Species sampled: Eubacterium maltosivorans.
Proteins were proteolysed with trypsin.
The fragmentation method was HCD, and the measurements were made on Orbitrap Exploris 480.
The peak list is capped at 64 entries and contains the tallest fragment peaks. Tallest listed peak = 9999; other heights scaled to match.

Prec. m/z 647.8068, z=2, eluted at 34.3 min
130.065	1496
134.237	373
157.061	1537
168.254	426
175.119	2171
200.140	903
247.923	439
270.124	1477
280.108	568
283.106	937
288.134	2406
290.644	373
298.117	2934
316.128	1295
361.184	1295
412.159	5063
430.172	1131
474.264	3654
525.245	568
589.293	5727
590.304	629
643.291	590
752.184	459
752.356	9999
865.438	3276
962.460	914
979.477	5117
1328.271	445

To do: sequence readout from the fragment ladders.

Precursor neutral mass is 1293.599 Da (m/z 647.8068, charge state 2+).

y ions, from the C-terminus, starting at water plus a proton (19.018):
y1 175.119: +156.101 = R
y? 361.184: +186.065 = a gap that fits W, or A + D, or E + G (order open)
y? 474.264: +113.080 = L/I
y? 589.293: +115.029 = D
y? 752.356: +163.063 = Y
y? 865.438: +113.082 = L/I
y? 979.477: +114.039 = N
MH+ exceeds the last y ion by 315.13, corresponding to a gap that fits E + W (order open)

The b series is read from the N-terminus and starts from a proton (1.007):
b2 316.128: +315.121 = a gap that fits E + W (order open)
b3 430.172: +114.044 = N

Together the steps give {315.121}NLYDL{186.065}R, with each open stretch written as its mass. L = Leu or Ile.

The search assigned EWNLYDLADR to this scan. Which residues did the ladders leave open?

315.121: EW, 315.122 by calculation
186.065: AD, 186.064 by calculation
The peptide's calculated mass is 1293.599 Da.

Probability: 0.99
Peak assignments: y1 (175.119) | y3 (361.184) | y4 (474.264) | y5 (589.293) | y6 (752.356) | y7 (865.438) | y8 (979.477) | b2 (316.128) | b3 (430.172) | y8-NH3 (962.460) | b2-H2O (298.117) | b3-H2O (412.159) | b4-H2O (525.245) | a2 (288.134)